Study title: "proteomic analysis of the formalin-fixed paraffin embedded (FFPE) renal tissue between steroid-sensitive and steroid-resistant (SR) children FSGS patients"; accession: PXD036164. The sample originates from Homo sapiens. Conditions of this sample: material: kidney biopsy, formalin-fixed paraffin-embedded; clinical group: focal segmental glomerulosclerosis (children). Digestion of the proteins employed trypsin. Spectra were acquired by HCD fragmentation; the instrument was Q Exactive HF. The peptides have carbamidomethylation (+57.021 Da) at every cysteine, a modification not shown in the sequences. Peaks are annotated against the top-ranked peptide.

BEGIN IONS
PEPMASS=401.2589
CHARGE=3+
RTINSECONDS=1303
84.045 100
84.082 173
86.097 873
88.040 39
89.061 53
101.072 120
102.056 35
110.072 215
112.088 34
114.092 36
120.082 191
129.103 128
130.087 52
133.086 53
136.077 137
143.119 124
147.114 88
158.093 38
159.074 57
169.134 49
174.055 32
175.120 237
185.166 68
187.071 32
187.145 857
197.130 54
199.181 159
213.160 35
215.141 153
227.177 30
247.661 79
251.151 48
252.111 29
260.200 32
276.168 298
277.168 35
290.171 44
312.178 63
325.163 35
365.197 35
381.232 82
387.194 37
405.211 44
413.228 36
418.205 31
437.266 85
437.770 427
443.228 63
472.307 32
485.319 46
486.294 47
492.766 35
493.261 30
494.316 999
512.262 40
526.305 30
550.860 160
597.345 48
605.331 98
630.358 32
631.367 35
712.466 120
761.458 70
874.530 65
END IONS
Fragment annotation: 175.120: y1 +R, 276.168: y2 +T, 405.211: y3 +E, 605.331: y5 +TV, 761.458: y6 +K(+28.03), 381.232: y6++, 874.530: y7 +I, 437.770: y7++, 494.316: y8++ +L, 550.860: y9++ +L, 215.141: b2 +TL, 158.093: y1-NH3, 197.130: b2-H2O, 187.145: a2, 199.181: int LL-CO, 227.177: int LL, 486.294: int K(+28.03)TVE, 84.045: immonium E-H2O, 86.097: immonium L/I, 102.056: immonium E, 112.088: immonium R-NH3
Proposed sequence: TLLIK(+28.03)TVETR
Chance of being right: 0.90
Modifications: dimethylation on K5
Calculated monoisotopic mass: 1200.7442 Da
Precursor mass error: +8.9 ppm
Explained intensity: 64%
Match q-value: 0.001
Source protein: Vimentin (VIM, P08670)
Organism: Homo sapiens
Order taken from the database: T6-V7